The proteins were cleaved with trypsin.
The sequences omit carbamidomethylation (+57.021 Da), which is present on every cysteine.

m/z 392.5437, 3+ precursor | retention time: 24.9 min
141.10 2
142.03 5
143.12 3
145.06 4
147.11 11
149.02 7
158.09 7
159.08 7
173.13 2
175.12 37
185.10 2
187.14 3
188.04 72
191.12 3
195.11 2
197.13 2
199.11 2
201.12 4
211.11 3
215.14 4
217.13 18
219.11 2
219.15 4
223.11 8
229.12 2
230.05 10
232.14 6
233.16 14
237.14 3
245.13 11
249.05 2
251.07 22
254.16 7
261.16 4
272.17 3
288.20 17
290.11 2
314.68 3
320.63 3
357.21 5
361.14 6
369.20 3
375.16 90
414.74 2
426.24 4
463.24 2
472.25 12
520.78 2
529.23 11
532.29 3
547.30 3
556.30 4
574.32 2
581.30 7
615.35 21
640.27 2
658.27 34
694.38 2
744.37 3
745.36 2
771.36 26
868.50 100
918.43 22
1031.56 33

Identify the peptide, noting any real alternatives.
{"GSYPRPTELR": "95%"}

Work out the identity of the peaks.
b2 145.06; y1-NH3 158.09; y1 175.12; y2 288.20; b3-H2O 290.11; y7-NH3²⁺ 426.24; int PRPTE 581.30; y5 615.35; int PRPTEL 694.38; y7 868.50; y8 1031.56

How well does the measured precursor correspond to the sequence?
-0.2 ppm, based on a calculated m/z of 392.5438.

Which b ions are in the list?
b2.

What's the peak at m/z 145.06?
The annotation at m/z 145.06 is b2, which stands for the first 2 residues (GS), charge 1+.